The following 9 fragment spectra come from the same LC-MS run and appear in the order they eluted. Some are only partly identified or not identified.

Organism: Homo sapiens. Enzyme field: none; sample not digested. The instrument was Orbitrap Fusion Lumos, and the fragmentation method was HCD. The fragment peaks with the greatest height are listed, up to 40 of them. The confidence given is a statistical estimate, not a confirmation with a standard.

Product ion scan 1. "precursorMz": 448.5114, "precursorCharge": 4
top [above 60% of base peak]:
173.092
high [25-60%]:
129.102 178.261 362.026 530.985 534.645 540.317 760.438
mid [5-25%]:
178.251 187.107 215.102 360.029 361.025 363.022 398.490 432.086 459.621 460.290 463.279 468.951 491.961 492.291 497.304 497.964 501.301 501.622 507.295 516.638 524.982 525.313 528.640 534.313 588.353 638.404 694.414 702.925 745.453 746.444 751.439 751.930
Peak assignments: 173.092: y2 +PG, 215.102: b2 +VD, 516.638: b13³⁺, 540.317: b14³⁺ +A, 187.107: a2
ID: VDTKLKRLHKAQEAPG (60%)
Measured neutral mass: 1790.016 Da

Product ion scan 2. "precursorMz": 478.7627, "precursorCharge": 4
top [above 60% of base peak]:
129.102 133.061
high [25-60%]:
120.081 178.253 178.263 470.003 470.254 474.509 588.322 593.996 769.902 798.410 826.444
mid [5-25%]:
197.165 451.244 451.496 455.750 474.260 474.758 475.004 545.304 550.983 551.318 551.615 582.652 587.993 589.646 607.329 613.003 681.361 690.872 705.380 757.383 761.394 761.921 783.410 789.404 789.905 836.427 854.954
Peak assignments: 133.061: y2 +GG, 550.983: b15³⁺, 593.996: b16³⁺ +E, 613.003: b17³⁺ +G, 757.383: y8-H2O, 681.361: y13-H2O²⁺, 783.410: y15-H2O²⁺, 474.260: prec-H2O⁴⁺, 474.509: prec-NH3⁴⁺, 120.081: immonium F, 474.758: prec-NH3⁴⁺ 13C, 475.004: prec-NH3⁴⁺ 13C2, 551.318: b15³⁺ 13C
ID: KLSGFSFKKNKKEAGEGG (60%)
Measured neutral mass: 1911.022 Da

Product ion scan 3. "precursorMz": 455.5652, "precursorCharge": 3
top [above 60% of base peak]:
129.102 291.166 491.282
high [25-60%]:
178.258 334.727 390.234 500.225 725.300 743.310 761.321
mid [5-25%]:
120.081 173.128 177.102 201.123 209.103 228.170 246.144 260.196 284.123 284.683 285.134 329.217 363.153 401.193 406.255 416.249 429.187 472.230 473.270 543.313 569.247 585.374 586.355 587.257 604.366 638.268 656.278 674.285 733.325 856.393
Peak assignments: 291.166: y3 +KSG, 390.234: y4 +V, 491.282: y5 +T, 246.144: y5²⁺, 604.366: y6 +L, 429.187: b4, 500.225: b5 +A, 587.257: b6 +S, 674.285: b7 +S, 761.321: b8 +S, 473.270: y5-H2O, 586.355: y6-H2O, 569.247: b6-H2O, 656.278: b7-H2O, 743.310: b8-H2O, 856.393: b9-H2O, 401.193: a4, 472.230: a5, 733.325: a8, 173.128: SL-CO internal, 201.123: SL internal, 209.103: HA internal, 228.170: VK internal, 285.134: FH internal, 329.217: TVK internal, 416.249: TVKS internal, 120.081: immonium F
ID: GSFHASSSLTVKSG (99%)
Mods: none
Chemical formula: C58H93N17O21
Mass error: +0.4 ppm
Measured neutral mass: 1363.674 Da

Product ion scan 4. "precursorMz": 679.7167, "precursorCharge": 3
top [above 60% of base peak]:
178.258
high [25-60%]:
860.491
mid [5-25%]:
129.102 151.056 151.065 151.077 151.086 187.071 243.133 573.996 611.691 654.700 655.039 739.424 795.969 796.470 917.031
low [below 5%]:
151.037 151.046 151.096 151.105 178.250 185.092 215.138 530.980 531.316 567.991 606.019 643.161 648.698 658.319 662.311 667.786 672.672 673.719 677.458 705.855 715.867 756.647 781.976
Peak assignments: 185.092: b2 +SP, 739.424: b14²⁺, 795.969: b15²⁺ +L, 860.491: b16²⁺ +E, 917.031: b17²⁺ +L, 187.071: y2-H2O, 796.470: b15²⁺ 13C
ID: SPSPKRATKKEPAVLELEG (90%)
Mods: none
Chemical formula: C89H153N25O29
Mass error: +0.8 ppm
Measured neutral mass: 2036.128 Da

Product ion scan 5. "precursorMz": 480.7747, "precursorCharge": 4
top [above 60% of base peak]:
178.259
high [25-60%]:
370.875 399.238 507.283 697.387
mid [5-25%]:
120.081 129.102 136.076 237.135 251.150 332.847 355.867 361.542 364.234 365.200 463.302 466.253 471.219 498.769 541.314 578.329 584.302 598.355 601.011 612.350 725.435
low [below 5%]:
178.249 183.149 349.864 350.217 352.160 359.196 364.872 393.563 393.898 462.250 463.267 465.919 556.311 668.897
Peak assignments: 471.219: y4, 584.302: y5 +I, 697.387: y6 +L, 507.283: b9²⁺, 370.875: b10³⁺ +P, 612.350: b11²⁺ +L, 668.897: b12²⁺ +L, 725.435: b13²⁺ +I, 601.011: b16³⁺ +HVD, 498.769: b9-NH3²⁺, 129.102: a2, 350.217: IHV internal, 352.160: HVD internal, 364.234: LIH internal, 463.302: LIHV internal
ID: VGRSRKQSNPLLIHVDT (90%)
Mods: none
Chemical formula: C82H142N28O25
Mass error: -0.2 ppm
Measured neutral mass: 1919.070 Da

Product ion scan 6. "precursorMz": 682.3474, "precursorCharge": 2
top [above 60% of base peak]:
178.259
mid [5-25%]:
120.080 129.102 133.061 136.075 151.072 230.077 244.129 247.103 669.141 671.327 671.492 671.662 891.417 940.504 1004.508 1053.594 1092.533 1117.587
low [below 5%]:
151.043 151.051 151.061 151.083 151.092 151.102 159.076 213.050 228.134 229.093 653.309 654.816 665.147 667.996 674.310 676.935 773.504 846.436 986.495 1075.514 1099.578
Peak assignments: 133.061: y1 +N, 247.103: y2 +N, 1092.533: y10, 159.076: b2 +TG, 891.417: b9, 1004.508: b10 +L, 1117.587: b11 +I, 229.093: y2-H2O, 230.077: y2-NH3, 1075.514: y10-NH3, 940.504: b10-CH4SO, 986.495: b10-H2O, 1053.594: b11-CH4SO, 1099.578: b11-H2O, 228.134: GIG internal
ID: TGIGM[Oxidation]TKADLINN (99%)
Mods: oxidation on M5
Chemical formula: C56H98N16O21S
Mass error: -0.8 ppm
Measured neutral mass: 1362.680 Da

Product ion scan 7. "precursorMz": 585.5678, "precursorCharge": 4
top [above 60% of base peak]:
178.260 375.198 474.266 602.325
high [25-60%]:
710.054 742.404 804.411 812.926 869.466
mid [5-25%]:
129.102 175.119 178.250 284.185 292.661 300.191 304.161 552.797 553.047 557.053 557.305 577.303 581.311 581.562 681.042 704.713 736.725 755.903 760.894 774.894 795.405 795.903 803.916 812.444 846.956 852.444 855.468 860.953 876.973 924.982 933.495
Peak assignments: 175.119: y1 +R, 304.161: y2 +E, 375.198: y3 +A, 474.266: y4 +V, 602.325: y5 +Q, 681.042: y17³⁺, 710.054: y18³⁺ +S, 742.404: y19³⁺ +P, 557.053: y19⁴⁺, 812.926: b14²⁺, 869.466: b15²⁺ +L, 933.495: b16²⁺ +Q, 292.661: y5-H2O²⁺, 760.894: b13-NH3²⁺, 803.916: b14-H2O²⁺, 804.411: b14-NH3²⁺, 860.953: b15-NH3²⁺, 924.982: b16-NH3²⁺, 581.311: prec-NH3⁴⁺, 557.305: y19⁴⁺ 13C, 581.562: prec-NH3⁴⁺ 13C
ID: NPSQAKLRRELDESLQVAER (90%)
Mods: none
Chemical formula: C97H167N33O34
Mass error: +2.9 ppm
Measured neutral mass: 2338.242 Da

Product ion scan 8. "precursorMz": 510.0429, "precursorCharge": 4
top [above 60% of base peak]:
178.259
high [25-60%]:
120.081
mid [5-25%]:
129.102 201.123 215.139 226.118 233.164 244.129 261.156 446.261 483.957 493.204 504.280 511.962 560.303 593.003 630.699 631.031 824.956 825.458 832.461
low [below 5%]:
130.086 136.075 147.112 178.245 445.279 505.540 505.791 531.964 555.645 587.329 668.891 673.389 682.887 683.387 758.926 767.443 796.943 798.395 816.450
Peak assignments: 147.112: y1 +K, 445.279: y4 +AIN, 560.303: y5 +D, 673.389: y6 +I, 767.443: y13²⁺, 511.962: y13³⁺, 824.956: y14²⁺ +D, 630.699: y16³⁺ +LK, 261.156: b2 +FL, 504.280: b4 +KD, 682.887: b11²⁺, 796.943: b13²⁺ +ID, 832.461: b14²⁺ +A, 593.003: b15³⁺ +I, 129.102: y1-H2O, 130.086: y1-NH3, 244.129: y2-NH3, 758.926: y13-NH3²⁺, 816.450: y14-NH3²⁺, 233.164: a2, 505.540: prec-H2O⁴⁺, 505.791: prec-NH3⁴⁺, 120.081: immonium F, 631.031: y16³⁺ 13C, 683.387: b11²⁺ 13C, 825.458: y14²⁺ 13C
ID: FLKDFSTKRQIIDAINK (99%)
Mods: none
Chemical formula: C93H153N25O26
Mass error: +0.3 ppm
Measured neutral mass: 2036.142 Da

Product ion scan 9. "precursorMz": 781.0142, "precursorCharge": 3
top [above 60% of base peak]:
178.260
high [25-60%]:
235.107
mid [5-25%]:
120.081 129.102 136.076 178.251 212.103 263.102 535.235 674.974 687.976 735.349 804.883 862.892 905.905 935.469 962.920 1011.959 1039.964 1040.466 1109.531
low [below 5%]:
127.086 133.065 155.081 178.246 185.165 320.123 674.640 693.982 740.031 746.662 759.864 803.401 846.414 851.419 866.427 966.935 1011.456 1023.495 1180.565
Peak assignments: 535.235: y5, 735.349: y7 +TV, 935.469: y9 +SL, 1109.531: y11 +SS, 1180.565: y12 +A, 804.883: y16²⁺, 905.905: y18²⁺ +SD, 962.920: y19²⁺ +N, 674.640: y20³⁺ +P, 263.102: b2 +DF, 320.123: b3 +G, 1011.456: b20²⁺, 1039.964: b21²⁺ +G, 235.107: a2, 120.081: immonium F, 1011.959: b20²⁺ 13C, 1040.466: b21²⁺ 13C
ID: DFGPNSDGSFHASSSLTVKSGDE (99%)
Mods: none
Chemical formula: C98H145N27O40
Mass error: +2.8 ppm
Measured neutral mass: 2340.021 Da